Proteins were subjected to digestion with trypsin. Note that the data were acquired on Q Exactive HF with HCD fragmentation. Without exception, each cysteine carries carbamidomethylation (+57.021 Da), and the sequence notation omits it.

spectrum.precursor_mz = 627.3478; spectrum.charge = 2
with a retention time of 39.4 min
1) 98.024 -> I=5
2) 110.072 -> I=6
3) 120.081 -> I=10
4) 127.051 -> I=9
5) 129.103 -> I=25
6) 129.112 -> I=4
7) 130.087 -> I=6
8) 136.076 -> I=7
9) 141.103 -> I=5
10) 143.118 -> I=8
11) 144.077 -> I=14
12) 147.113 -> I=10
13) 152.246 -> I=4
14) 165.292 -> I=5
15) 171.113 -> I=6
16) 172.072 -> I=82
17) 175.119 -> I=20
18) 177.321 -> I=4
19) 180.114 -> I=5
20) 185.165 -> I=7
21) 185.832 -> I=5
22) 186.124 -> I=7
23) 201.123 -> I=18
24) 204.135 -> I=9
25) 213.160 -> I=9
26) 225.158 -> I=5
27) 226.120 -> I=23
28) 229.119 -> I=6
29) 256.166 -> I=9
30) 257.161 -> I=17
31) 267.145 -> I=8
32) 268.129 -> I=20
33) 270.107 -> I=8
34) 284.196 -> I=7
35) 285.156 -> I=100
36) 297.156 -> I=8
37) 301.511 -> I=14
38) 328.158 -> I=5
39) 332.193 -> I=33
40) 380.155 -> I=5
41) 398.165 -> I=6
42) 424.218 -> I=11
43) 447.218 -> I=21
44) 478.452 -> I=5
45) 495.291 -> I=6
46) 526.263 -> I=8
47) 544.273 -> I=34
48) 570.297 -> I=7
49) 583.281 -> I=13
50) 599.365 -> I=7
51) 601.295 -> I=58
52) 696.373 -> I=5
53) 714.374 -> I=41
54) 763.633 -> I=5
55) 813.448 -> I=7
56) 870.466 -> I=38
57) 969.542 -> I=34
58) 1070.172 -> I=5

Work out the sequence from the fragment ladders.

Neutral mass 1252.681 Da (precursor m/z 627.3478, 2+).

The y ladder begins at 19.018 (water plus a proton) and is read from the C-terminus:
y1 147.113: +128.095 = K
y2 204.135: +57.022 = G
y 332.193: +128.058 = a gap, perhaps Q, or A + G
y 447.218: +115.025 = maybe D
y 544.273: +97.055 = P
y 601.295: +57.022 = G
y 714.374: +113.079 = L/I
y 813.448: +99.074 = V
y 870.466: +57.018 = G
y 969.542: +99.076 = V
Subtracting the last y ion from MH+: 284.15 = a gap, perhaps F + H, or Q + R

Reading from the N-terminal end, the b series starts at a proton (1.007):
b2 172.072: +171.065 = a gap, perhaps G + N
b3 285.156: +113.084 = L/I

Combined: {171.065}LVGVLGP{115.025}{128.058}GK. These steps give only the mass of each gap. L is written for L/I.

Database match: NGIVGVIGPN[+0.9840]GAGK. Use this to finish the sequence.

Gap 171.065 -> NG (171.064)
Gap 115.025 -> N[+0.9840] (115.027)
Gap 128.058 -> GA (128.059)
Peptide mass: 1252.678 Da (calculated).

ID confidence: 99%
Annotation: y(1)-H2O = 129.103 | y(1)-NH3 = 130.087 | int(GI-CO) = 143.118 | a(2) = 144.077 | y(1) = 147.113 | int(GI) = 171.113 | b(2) = 172.072 | int(IV-CO) = 185.165 | y(2)-H2O = 186.124 | y(2) = 204.135 | int(IV) = 213.160 | int(VGV) = 256.166 | a(3) = 257.161 | b(3)-H2O = 267.145 | b(3)-NH3 = 268.129 | int(GPN[+0.9840]) = 270.107 | b(3) = 285.156 | y(4) = 332.193 | int(PN[+0.9840]GAG) = 398.165 | b(5)-NH3 = 424.218 | y(5) = 447.218 | y(6) = 544.273 | y(7) = 601.295 | y(8) = 714.374 | y(9) = 813.448 | y(10) = 870.466 | y(11) = 969.542